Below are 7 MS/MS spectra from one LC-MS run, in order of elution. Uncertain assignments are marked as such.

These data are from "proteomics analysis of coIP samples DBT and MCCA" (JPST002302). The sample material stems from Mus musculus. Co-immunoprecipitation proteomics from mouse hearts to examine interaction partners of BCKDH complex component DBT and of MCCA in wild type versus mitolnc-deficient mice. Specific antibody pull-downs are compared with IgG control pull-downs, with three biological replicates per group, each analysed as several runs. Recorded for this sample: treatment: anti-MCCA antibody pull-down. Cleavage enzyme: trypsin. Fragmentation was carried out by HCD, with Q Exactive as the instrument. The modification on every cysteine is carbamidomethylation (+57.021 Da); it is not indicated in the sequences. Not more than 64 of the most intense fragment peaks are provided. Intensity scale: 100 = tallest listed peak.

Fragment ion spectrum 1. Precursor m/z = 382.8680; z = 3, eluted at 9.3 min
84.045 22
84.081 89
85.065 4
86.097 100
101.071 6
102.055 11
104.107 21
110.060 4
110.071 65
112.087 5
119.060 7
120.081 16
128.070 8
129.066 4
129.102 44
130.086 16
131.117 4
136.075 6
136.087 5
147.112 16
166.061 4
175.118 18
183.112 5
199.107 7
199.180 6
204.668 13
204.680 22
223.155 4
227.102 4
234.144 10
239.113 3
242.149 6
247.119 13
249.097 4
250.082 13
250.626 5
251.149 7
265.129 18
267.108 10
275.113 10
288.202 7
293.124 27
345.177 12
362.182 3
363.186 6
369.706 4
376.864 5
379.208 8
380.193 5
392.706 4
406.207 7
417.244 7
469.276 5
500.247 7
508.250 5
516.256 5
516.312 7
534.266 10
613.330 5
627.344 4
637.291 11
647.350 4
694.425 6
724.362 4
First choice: [Delta:H(2)C(2)]-EHIQLHESK
Match confidence: 0.55
Matched peaks: 147.112 (y(1) +K), 234.144 (y(2) +S), 363.186 (y(3) +E), 500.247 (y(4) +H), 250.626 (y(4)++), 613.330 (y(5) +L), 293.124 (b(2) +[Delta:H(2)C(2)]-EH), 406.207 (b(3) +I), 534.266 (b(4) +Q), 647.350 (b(5) +L), 392.706 (b(6)++ +H), 129.102 (y(1)-H2O), 130.086 (y(1)-NH3), 345.177 (y(3)-H2O), 724.362 (y(6)-NH3), 275.113 (b(2)-H2O), 516.256 (b(4)-H2O), 128.070 (a(1)), 265.129 (a(2)), 376.864 (prec-H2O+++), 223.155 (internal HI-CO), 239.113 (internal HE-CO), 242.149 (internal IQ), 249.097 (internal HE-H2O), 251.149 (internal HI), 267.108 (internal HE), 362.182 (internal LHE-H2O), 379.208 (internal HIQ), 380.193 (internal LHE), 508.250 (internal QLHE), 84.045 (immonium E-H2O), 84.081 (immonium K-NH3), 86.097 (immonium L/I), 101.071 (immonium Q), 102.055 (immonium E), 110.071 (immonium H)

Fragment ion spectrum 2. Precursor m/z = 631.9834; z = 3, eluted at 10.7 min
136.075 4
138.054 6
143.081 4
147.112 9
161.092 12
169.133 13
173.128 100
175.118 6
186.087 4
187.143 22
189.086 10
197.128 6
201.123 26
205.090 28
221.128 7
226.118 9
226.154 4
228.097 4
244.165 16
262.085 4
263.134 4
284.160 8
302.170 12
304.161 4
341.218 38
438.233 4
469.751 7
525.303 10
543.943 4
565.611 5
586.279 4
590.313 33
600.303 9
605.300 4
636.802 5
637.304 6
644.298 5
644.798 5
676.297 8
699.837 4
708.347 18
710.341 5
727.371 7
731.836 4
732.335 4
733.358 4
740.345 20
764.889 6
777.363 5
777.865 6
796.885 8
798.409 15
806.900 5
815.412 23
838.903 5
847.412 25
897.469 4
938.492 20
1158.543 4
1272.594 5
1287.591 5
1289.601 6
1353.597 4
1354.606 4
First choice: no reliable match

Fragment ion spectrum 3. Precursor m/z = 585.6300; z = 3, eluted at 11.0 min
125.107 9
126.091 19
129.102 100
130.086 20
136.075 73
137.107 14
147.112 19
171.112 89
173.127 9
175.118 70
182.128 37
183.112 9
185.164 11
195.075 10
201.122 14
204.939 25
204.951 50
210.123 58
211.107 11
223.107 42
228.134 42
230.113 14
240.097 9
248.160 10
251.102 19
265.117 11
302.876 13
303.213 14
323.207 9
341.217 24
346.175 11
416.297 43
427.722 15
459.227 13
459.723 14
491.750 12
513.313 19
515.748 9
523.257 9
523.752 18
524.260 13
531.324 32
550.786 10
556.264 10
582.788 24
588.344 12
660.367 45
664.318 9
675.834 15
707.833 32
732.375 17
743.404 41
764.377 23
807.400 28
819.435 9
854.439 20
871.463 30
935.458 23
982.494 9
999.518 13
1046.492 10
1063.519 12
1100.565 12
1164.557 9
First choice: [Acetyl]-GKLSYTQQM[Oxidation]EDLKR
Match confidence: 0.85
Calculated mass: 1753.8669 Da
Error: +0.7 ppm
Bonds covered: 12 of 13
Order not fixed by the main ion series: G1-K2
Matched peaks: 175.118 (y(1) +R), 303.213 (y(2) +K), 416.297 (y(3) +L), 531.324 (y(4) +D), 660.367 (y(5) +E), 807.400 (y(6) +M[Oxidation]), 935.458 (y(7) +Q), 1063.519 (y(8) +Q), 1164.557 (y(9) +T), 582.788 (y(9)++), 664.318 (y(10)++ +Y), 707.833 (y(11)++ +S), 764.377 (y(12)++ +L), 228.134 (b(2) +[Acetyl]-GK), 341.217 (b(3) +L), 171.112 (b(3)++), 513.313 (y(4)-H2O), 743.404 (y(6)-CH4SO), 871.463 (y(7)-CH4SO), 459.227 (y(7)-H2O++), 459.723 (y(7)-NH3++), 999.518 (y(8)-CH4SO), 1046.492 (y(8)-NH3), 523.257 (y(8)-H2O++), 523.752 (y(8)-NH3++), 1100.565 (y(9)-CH4SO), 550.786 (y(9)-CH4SO++), 675.834 (y(11)-CH4SO++), 732.375 (y(12)-CH4SO++), 210.123 (b(2)-H2O), 211.107 (b(2)-NH3), 323.207 (b(3)-H2O), 173.127 (internal LS-CO), 183.112 (internal LS-H2O), 201.122 (internal LS), 223.107 (internal SY-CO), 230.113 (internal TQ), 251.102 (internal SY), 265.117 (internal YT), 136.075 (immonium Y)

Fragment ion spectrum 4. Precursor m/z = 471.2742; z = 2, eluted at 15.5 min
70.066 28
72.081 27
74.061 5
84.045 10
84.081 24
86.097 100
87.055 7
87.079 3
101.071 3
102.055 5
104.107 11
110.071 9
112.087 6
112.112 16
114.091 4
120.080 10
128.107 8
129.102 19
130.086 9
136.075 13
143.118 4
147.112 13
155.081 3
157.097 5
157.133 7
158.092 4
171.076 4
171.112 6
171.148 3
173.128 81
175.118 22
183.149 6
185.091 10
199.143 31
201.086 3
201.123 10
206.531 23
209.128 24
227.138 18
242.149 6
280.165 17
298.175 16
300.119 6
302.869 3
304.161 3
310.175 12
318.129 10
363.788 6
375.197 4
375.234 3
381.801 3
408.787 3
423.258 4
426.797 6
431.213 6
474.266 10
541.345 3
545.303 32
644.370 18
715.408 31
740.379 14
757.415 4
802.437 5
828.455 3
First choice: [Delta:H(2)C(2)]-ISAVAVAER
Match confidence: 0.85
Calculated mass: 940.5342 Da
Error: -0.4 ppm
Bonds covered: 8 of 8
Order not fixed by the main ion series: none
Matched peaks: 175.118 (y(1) +R), 304.161 (y(2) +E), 375.197 (y(3) +A), 474.266 (y(4) +V), 545.303 (y(5) +A), 644.370 (y(6) +V), 715.408 (y(7) +A), 802.437 (y(8) +S), 227.138 (b(2) +[Delta:H(2)C(2)]-IS), 298.175 (b(3) +A), 158.092 (y(1)-NH3), 209.128 (b(2)-H2O), 280.165 (b(3)-H2O), 112.112 (a(1)), 199.143 (a(2)), 143.118 (internal AV-CO), 171.112 (internal AV), 201.086 (internal AE), 242.149 (internal AVA), 72.081 (immonium V), 84.045 (immonium E-H2O), 86.097 (immonium L/I), 102.055 (immonium E), 112.087 (immonium R-NH3)

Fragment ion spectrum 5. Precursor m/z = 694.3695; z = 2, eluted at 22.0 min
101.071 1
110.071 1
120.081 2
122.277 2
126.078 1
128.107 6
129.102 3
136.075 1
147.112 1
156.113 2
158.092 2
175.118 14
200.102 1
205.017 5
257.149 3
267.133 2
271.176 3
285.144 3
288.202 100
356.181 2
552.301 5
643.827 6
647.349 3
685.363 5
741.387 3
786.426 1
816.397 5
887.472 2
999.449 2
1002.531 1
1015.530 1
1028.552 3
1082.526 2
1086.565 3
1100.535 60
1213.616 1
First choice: [Acetyl]-LEAQTRPFDIR
Match confidence: 0.85
Calculated mass: 1386.7256 Da
Error: -0.8 ppm
Bonds covered: 5 of 10
Order not fixed by the main ion series: L1-E2, Q4-R6, P7-D9
Matched peaks: 175.118 (y(1) +R), 288.202 (y(2) +I), 647.349 (y(5) +PFD), 552.301 (y(9)++), 285.144 (b(2) +[Acetyl]-LE), 356.181 (b(3) +A), 741.387 (b(6) +QTR), 1100.535 (b(9) +PFD), 1213.616 (b(10) +I), 158.092 (y(1)-NH3), 271.176 (y(2)-NH3), 786.426 (y(6)-NH3), 887.472 (y(7)-NH3), 1015.530 (y(8)-NH3), 1086.565 (y(9)-NH3), 267.133 (b(2)-H2O), 1082.526 (b(9)-H2O), 128.107 (a(1)), 257.149 (a(2)), 685.363 (prec-H2O++), 200.102 (internal AQ), 101.071 (immonium Q), 120.081 (immonium F)

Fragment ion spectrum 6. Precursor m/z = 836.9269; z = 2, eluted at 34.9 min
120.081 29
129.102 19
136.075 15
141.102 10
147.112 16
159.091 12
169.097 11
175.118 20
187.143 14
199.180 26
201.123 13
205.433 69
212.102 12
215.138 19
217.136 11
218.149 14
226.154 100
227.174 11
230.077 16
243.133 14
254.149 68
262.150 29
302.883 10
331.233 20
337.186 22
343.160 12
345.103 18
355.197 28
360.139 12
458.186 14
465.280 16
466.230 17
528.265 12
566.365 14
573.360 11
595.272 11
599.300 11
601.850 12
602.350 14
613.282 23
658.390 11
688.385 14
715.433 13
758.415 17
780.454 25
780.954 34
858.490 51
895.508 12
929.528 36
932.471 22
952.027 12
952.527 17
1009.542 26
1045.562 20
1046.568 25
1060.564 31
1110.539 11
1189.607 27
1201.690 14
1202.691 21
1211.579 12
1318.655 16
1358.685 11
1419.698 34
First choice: [Delta:H(2)C(2)]-NLTEEMAGLDEIIAK
Match confidence: 0.85
Calculated mass: 1671.8389 Da
Error: +0.2 ppm
Bonds covered: 11 of 14
Order not fixed by the main ion series: N1-L2, G8-L9, E11-I12
Matched peaks: 147.112 (y(1) +K), 218.149 (y(2) +A), 331.233 (y(3) +I), 573.360 (y(5) +EI), 688.385 (y(6) +D), 858.490 (y(8) +GL), 929.528 (y(9) +A), 1060.564 (y(10) +M), 1189.607 (y(11) +E), 1318.655 (y(12) +E), 1419.698 (y(13) +T), 254.149 (b(2) +[Delta:H(2)C(2)]-NL), 355.197 (b(3) +T), 613.282 (b(5) +EE), 129.102 (y(1)-H2O), 201.123 (y(2)-NH3), 337.186 (b(3)-H2O), 466.230 (b(4)-H2O), 595.272 (b(5)-H2O), 226.154 (a(2)), 187.143 (internal LT-CO), 199.180 (internal II-CO), 215.138 (internal LT), 227.174 (internal II), 243.133 (internal EI), 360.139 (internal TEE)

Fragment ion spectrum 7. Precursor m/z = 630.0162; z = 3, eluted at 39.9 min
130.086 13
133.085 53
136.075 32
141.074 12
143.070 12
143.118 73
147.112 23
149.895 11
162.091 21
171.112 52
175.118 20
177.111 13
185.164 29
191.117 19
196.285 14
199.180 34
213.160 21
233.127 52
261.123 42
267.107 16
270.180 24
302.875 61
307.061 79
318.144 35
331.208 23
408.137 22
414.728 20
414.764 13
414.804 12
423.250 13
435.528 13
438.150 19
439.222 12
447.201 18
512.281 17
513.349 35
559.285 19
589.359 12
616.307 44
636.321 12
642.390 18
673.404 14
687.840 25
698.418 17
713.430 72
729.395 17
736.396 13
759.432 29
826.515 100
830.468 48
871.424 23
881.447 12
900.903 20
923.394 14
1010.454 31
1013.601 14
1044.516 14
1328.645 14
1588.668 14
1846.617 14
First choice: [Delta:H(2)C(2)]-YAGLQGLM[Oxidation]SVLAEIRPK
Match confidence: 0.90
Calculated mass: 1887.0288 Da
Error: -1.1 ppm
Bonds covered: 10 of 16
Order not fixed by the main ion series: Y1-A2, L4-Q5, M8-V10, I14-P16
Matched peaks: 147.112 (y(1) +K), 513.349 (y(4) +IRP), 642.390 (y(5) +E), 713.430 (y(6) +A), 826.515 (y(7) +L), 261.123 (b(2) +[Delta:H(2)C(2)]-YA), 318.144 (b(3) +G), 559.285 (b(5) +LQ), 616.307 (b(6) +G), 729.395 (b(7) +L), 130.086 (y(1)-NH3), 1044.516 (b(10)-H2O), 162.091 (a(1)), 233.127 (a(2)), 136.075 (immonium Y)